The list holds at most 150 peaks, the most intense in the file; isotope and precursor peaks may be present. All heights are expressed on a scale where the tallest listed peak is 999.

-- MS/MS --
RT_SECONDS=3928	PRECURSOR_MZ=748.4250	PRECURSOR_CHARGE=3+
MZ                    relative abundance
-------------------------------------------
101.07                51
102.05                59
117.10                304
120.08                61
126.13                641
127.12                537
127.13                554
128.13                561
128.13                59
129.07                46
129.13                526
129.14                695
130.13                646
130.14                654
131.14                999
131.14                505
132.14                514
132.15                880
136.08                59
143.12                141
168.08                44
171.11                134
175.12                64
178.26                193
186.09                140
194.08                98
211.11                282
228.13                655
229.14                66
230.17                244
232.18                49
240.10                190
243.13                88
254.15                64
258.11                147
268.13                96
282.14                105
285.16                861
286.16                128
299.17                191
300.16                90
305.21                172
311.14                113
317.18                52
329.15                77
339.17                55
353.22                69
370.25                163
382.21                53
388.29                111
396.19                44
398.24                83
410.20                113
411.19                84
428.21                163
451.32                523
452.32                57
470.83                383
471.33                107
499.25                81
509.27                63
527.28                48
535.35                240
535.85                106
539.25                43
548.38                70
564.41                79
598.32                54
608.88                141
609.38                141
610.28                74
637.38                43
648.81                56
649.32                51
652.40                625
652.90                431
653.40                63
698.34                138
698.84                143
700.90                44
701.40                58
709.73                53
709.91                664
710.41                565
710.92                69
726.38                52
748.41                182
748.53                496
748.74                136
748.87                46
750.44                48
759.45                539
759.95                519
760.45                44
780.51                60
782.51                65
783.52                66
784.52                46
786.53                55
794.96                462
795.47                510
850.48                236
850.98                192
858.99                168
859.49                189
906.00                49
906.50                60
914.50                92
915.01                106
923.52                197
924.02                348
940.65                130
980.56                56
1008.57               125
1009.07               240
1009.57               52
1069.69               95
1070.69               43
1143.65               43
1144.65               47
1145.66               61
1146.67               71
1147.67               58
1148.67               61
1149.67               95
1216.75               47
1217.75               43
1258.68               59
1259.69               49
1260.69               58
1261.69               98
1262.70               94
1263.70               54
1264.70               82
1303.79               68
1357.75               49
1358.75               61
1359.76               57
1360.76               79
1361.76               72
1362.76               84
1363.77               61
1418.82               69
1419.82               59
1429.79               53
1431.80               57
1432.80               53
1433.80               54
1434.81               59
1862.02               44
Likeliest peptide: VQGLEQAVDSFEGK(tmtpro)K(tmtpro), probability 99%
Formula: C87[13C]14H165N21[15N]4O31; Protein: BAG family molecular chaperone regulator 3 (Bag3, Q9JLV1); Species: Mus musculus; Residues the ladder does not order: V1-Q2, G13-K14
Interpreted peaks: 451.32 = y1; 940.65 = y3; 470.83 = y3(2+); 1069.69 = y4; 535.35 = y4(2+); 1216.75 = y5; 608.88 = y5(2+); 1303.79 = y6; 652.40 = y6(2+); 1418.82 = y7; 709.91 = y7(2+); 759.45 = y8(2+); 794.96 = y9(2+); 858.99 = y10(2+); 923.52 = y11(2+); 1008.57 = y13(2+); 228.13 = b2; 285.16 = b3; 398.24 = b4; 527.28 = b5; 726.38 = b7; 700.90 = y7-H2O(2+); 701.40 = y7-NH3(2+); 750.44 = y8-H2O(2+); 850.48 = y10-NH3(2+); 211.11 = b2-NH3; 268.13 = b3-NH3; 509.27 = b5-H2O; 370.25 = a4; 143.12 = internal GL-CO; 171.11 = internal GL; 186.09 = internal QG; 240.10 = internal EQ-H2O; 243.13 = internal LE; 258.11 = internal EQ; 282.14 = internal GLE-H2O; 299.17 = internal QGL; 300.16 = internal GLE; 311.14 = internal EQA-H2O; 329.15 = internal EQA; 428.21 = internal QGLE; 101.07 = imm(Q); 102.05 = imm(E); 120.08 = imm(F); 305.21 = tag ion; 126.13 = reporter ion; 127.12 = reporter ion; 127.13 = reporter ion; 128.13 = reporter ion; 128.13 = reporter ion; 129.13 = reporter ion; 129.14 = reporter ion; 130.13 = reporter ion; 130.14 = reporter ion; 131.14 = reporter ion; 131.14 = reporter ion; 132.14 = reporter ion; 132.15 = reporter ion; 229.14 = b2 iso1; 286.16 = b3 iso1; 452.32 = y1 iso1; 471.33 = y3(2+) iso1; 535.85 = y4(2+) iso1; 609.38 = y5(2+) iso1; 652.90 = y6(2+) iso1; 653.40 = y6(2+) iso2; 710.41 = y7(2+) iso1; 710.92 = y7(2+) iso2; 759.95 = y8(2+) iso1; 760.45 = y8(2+) iso2; 795.47 = y9(2+) iso1; 850.98 = y10-NH3(2+) iso1; 859.49 = y10(2+) iso1; 924.02 = y11(2+) iso1; 1009.07 = y13(2+) iso1; 1009.57 = y13(2+) iso2; 1070.69 = y4 iso1; 1217.75 = y5 iso1; 1419.82 = y7 iso1

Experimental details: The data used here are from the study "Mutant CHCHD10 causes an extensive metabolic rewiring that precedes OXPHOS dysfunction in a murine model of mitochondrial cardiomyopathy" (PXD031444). This one is from Mus musculus. Sample details: material: heart. Proteins were proteolysed with trypsin. Spectra were recorded on Orbitrap Fusion Lumos using HCD fragmentation.